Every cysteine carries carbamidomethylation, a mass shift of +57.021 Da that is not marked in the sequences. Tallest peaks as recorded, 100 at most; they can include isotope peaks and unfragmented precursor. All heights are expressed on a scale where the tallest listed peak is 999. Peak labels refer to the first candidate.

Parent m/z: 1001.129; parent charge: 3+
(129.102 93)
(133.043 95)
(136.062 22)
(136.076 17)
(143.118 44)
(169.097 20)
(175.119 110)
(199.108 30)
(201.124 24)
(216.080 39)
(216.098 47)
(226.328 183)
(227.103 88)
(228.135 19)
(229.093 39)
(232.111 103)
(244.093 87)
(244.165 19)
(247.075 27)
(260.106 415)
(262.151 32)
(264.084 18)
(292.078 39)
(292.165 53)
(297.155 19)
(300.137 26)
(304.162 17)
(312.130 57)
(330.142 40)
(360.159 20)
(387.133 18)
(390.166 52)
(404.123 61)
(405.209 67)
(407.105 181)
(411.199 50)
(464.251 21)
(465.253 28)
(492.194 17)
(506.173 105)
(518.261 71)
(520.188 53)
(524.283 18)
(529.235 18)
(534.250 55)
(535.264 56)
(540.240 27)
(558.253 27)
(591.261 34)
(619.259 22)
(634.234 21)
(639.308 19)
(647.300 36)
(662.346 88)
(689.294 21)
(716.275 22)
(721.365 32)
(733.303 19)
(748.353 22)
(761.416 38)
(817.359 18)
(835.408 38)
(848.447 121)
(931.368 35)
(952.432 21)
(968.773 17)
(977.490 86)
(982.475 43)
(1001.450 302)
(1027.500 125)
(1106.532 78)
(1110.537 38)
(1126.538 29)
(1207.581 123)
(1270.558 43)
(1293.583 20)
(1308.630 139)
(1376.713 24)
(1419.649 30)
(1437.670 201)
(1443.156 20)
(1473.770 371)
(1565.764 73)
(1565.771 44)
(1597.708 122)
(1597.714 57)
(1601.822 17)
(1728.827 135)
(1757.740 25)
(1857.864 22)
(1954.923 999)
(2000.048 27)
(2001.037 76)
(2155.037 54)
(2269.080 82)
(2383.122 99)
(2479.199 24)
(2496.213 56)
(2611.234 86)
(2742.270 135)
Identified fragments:
y1 +R	175.119
y2 +E	304.162
y3 +T	405.209
y4 +E	534.250
y5 +K	662.346
y6 +V	761.416
y7 +S	848.447
y8 +E	977.490
y9 +E	1106.532
y10 +T	1207.581
y11 +T	1308.630
y12 +E	1437.670
y13 +K	1565.764
y14 +Y	1728.827
y15 +E	1857.864
y16 +P	1954.923
y17(2+) +V	1027.500
y18 +T	2155.037
y19 +N	2269.080
y20 +N	2383.122
y21 +L	2496.213
y22 +D	2611.234
y23 +M	2742.270
b2 +VC	260.106
b4 +MD	506.173
b5 +L	619.259
b6 +N	733.303
y12-H2O	1419.649
y19-NH3(2+)	1126.538
y21-NH3	2479.199
y24-NH3(2+)	1443.156
b6-NH3	716.275
b8-NH3	931.368
a2	232.111
a5	591.261
int PE-CO	199.108
int TV	201.124
int PE	227.103
int LN	228.135
int NN	229.093
int MD	247.075
int CM-CO	264.084
int CM	292.078
int YK	292.165
int MDL	360.159
int PEY	390.166
int CMD	407.105
int PEYK	518.261
int CMDL	520.188
int PEYKE	647.300
int PEYKET	748.353
immonium C(cam)	133.043
immonium Y	136.076
Best match: VCMDLNNTVPEYKETTEESVKETER, probability 99%
Calculated mass: 3000.3692 Da | Intensity explained: 66% | Cleavages seen: 23 of 24 | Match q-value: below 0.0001 | Protein's organism: Rattus norvegicus | Observed mass: 3000.365 Da
Likely co-fragmented peptide: NTNAGAPPGTAYQSPLSLSR, 2+, precursor 1001.50. Ions: b2 216.098, y2 262.151, b3 330.142, b6 529.235, y13 1376.713, y14 1473.770, y16 1601.822

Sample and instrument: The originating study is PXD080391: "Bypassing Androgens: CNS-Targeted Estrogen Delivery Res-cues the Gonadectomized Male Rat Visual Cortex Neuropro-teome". Source species: Rattus norvegicus. Conditions of this sample: strain: Brown Norway; material: visual cortex. Enzyme: trypsin. The peptides were measured on Orbitrap Exploris 480.